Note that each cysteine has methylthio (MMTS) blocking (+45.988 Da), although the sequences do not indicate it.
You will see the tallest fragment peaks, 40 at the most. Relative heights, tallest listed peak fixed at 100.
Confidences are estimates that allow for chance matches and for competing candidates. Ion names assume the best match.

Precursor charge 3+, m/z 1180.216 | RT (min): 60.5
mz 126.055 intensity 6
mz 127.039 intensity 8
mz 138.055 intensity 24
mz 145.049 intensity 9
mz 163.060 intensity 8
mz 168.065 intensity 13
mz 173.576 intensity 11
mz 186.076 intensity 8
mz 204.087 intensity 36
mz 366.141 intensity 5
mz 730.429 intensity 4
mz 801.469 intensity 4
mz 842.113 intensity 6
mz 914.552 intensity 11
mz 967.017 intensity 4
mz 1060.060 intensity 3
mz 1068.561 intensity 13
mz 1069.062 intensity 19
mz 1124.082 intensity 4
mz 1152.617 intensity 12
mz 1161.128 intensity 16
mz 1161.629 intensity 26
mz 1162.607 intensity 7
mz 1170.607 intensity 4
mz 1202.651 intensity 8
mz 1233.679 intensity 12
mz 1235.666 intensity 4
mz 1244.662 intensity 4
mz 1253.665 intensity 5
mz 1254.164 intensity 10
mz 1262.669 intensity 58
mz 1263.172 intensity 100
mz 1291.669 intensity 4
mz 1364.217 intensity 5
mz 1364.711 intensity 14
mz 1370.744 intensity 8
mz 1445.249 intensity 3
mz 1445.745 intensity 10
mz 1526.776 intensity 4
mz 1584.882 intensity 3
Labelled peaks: 138.06 = ox HexNAc fragment | 168.07 = ox HexNAc-2H2O | 186.08 = ox HexNAc-H2O | 204.09 = ox HexNAc | 366.14 = ox HexHexNAc | 730.43 = y6 | 801.47 = y7 | 842.11 = Y1^3 | 914.55 = y8 | 967.02 = y17^2 | 1161.13 = Y0^2 | 1161.63 = Y0^2 iso1 | 1233.68 = y11 | 1262.67 = Y1^2 | 1263.17 = Y1^2 iso1 | 1364.22 = Y2^2 | 1364.71 = Y2^2 iso1 | 1370.74 = y12
Sequence: LFQPNHTIHGFDLASINIQR with an N-glycan of about 1216 Da, composition not settled, taking the precursor as the M+1 isotope peak
ID confidence: probable
Next best: none

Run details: Sample from Mus musculus. The study compares the lacrimal gland proteome of a mouse model of Sjögren's disease and aqueous-deficient dry eye with wild-type control mice. Lacrimal glands from 38-week-old male NOD-derived NOR/LtJ mice and age- and sex-matched BALB/c controls were analysed by label-free quantitative proteomics. The sample: material: lacrimal gland; strain: NOR/LtJ (NOD-derived); health: Sjögren's disease model (dry eye); time: 38 weeks of age; extract: urea lysate, S-Trap tryptic digest. Protease for the digest: trypsin. The measurements used Orbitrap Fusion ETD as the mass spectrometer and HCD for fragmentation.